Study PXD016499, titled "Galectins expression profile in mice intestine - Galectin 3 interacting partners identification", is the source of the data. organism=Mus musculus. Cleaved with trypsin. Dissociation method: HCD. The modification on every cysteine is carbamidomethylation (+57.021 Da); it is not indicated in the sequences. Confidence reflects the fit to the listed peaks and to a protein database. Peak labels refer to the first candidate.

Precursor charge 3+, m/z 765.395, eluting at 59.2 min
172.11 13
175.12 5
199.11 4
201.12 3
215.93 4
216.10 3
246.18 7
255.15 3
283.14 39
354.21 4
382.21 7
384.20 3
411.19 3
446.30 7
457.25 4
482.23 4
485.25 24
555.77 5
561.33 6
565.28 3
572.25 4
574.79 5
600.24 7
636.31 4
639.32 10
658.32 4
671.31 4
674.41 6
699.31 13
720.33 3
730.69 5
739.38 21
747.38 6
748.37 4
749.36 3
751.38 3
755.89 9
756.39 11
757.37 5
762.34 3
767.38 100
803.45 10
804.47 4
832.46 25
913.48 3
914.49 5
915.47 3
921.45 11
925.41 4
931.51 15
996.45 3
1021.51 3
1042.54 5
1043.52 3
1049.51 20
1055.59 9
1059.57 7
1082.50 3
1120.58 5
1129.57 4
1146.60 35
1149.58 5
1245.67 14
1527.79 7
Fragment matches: 246.18 = y2 | 446.30 = y4 | 561.33 = y5 | 674.41 = y6 | 803.45 = y7 | 931.51 = y8 | 1059.57 = y9 | 1146.60 = y10 | 1245.67 = y11 | 1527.79 = y14 | 384.20 = b4 | 485.25 = b5 | 639.32 = b7 | 767.38 = b8 | 921.45 = b10 | 1049.51 = b11 | 574.79 = b12^2+ | 914.49 = y8-NH3 | 457.25 = y8-H2O^2+ | 1042.54 = y9-NH3 | 1129.57 = y10-NH3 | 755.89 = y14-NH3^2+ | 283.14 = b6-NH3^2+ | 739.38 = a8 | 1021.51 = a11 | 199.11 = int. TP | 201.12 = int. TV | 216.10 = int. SQ | 382.21 = int. PGQV | 756.39 = y14-NH3^2+ iso1
Candidates, best first:
1. [Acetyl]-RGAGTPGQPGQVSQQELDTVVK - medium, 80%
Precursor neutral mass: 2293.163 Da